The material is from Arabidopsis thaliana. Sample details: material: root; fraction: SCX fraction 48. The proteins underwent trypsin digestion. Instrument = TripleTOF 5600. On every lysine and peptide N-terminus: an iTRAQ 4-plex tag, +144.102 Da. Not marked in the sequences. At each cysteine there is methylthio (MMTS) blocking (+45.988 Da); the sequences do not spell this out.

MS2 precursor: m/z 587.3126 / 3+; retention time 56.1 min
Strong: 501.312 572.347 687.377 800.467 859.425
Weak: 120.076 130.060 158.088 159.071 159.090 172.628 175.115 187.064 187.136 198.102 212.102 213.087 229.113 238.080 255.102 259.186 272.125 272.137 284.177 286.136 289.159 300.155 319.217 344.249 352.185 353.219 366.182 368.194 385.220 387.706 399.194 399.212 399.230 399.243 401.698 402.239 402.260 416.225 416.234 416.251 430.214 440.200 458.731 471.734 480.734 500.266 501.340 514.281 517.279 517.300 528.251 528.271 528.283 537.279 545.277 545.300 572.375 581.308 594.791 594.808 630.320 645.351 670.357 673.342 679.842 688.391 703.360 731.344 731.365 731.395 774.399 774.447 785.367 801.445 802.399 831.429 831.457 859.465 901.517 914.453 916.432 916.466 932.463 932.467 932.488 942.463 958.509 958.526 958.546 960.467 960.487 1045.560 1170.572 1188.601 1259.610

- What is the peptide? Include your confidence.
  RDEWAGTLDAVINR
Confidence: 99%

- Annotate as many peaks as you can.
  y1 = 175.12, y2 = 289.16, y3 = 402.24, y4 = 501.31, y5 = 572.35, y6 = 687.38, y7 = 800.47, y8 = 901.52, y9 = 958.53, b2 = 416.23, b3 = 545.28, b4 = 731.37, b4^2+ = 366.18, b5 = 802.40, b5^2+ = 401.70, b6 = 859.43, b6^2+ = 430.21, b7 = 960.47, b7^2+ = 480.73, b8^2+ = 537.28, b9^2+ = 594.79, b10 = 1259.61, b10^2+ = 630.32, b11^2+ = 679.84, y2-17 = 272.14, y3-17 = 385.22, y6-17 = 670.36, b2-17 = 399.21, b3-17 = 528.25, b5-17 = 785.37, b7-18 = 942.46, b7-18^2+ = 471.73, b8-18^2+ = 528.27, b9-18 = 1170.57, a3 = 517.28, a4 = 703.36, a5 = 774.40, a7 = 932.47, p-18^3+ = 581.31, LDA internal = 300.16, immonium W = 159.09

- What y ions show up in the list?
  y1, y2, y3, y4, y5, y6, y7, y8 and y9.

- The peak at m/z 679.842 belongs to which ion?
  m/z 679.842, ion b11^2+, the first 11 residues (RDEWAGTLDAV), charge 2+.